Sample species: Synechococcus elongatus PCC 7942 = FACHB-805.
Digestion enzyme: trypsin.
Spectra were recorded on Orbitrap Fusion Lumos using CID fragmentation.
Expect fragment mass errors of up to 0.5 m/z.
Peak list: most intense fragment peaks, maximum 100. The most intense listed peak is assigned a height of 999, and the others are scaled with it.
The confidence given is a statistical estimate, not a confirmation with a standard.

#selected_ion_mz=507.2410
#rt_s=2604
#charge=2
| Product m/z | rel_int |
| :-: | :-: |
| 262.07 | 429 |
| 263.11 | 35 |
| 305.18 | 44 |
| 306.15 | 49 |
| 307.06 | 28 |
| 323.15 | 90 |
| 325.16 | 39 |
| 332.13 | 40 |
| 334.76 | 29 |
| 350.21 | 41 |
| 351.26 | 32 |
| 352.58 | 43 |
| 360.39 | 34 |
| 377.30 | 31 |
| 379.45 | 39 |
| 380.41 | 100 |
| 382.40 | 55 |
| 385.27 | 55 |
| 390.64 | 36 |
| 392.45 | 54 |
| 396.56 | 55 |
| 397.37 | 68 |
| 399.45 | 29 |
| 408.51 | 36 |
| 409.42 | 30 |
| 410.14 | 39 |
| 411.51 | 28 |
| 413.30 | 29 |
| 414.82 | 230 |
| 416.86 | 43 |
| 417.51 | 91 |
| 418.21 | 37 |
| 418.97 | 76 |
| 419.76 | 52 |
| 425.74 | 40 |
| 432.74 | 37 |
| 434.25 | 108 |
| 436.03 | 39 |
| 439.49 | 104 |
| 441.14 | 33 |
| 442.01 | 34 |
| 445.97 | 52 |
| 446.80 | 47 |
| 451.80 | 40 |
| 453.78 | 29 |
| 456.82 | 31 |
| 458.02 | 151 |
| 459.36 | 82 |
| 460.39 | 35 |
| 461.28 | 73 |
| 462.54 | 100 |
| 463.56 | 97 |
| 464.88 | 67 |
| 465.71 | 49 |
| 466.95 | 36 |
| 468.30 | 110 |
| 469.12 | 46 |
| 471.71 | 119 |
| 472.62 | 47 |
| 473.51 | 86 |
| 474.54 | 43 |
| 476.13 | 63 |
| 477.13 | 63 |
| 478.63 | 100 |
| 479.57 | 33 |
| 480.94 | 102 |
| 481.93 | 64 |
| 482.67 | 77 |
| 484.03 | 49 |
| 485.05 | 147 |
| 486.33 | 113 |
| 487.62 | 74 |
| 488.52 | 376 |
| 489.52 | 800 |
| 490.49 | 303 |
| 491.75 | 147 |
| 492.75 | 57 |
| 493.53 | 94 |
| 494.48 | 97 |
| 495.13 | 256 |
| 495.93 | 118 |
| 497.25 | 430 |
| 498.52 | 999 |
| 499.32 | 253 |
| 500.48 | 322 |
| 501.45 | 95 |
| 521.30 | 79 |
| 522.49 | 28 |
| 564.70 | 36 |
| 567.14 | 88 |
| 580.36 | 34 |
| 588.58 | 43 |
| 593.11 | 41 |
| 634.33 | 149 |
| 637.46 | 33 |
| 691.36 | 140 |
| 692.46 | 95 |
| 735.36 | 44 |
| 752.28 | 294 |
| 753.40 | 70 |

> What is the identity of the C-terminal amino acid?
R (arginine).

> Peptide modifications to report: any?
None to report.

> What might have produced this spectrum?
  ANHGLSGDSR, 99%

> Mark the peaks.
y2 at 262.07; b3-18 at 305.18; b3-17 at 306.15; b3 at 323.15; y8^2+ at 414.82; y4 at 434.25; y9^2+ at 471.71; precursor-18^2+ at 498.52; y5 at 521.30; y5 iso1 at 522.49; b6 at 580.36; y6 at 634.33; y7 at 691.36; b8-17 at 735.36; b8 at 752.28; b8 iso1 at 753.40

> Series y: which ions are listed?
y2, y4, y5, y6, y7, y8 and y9.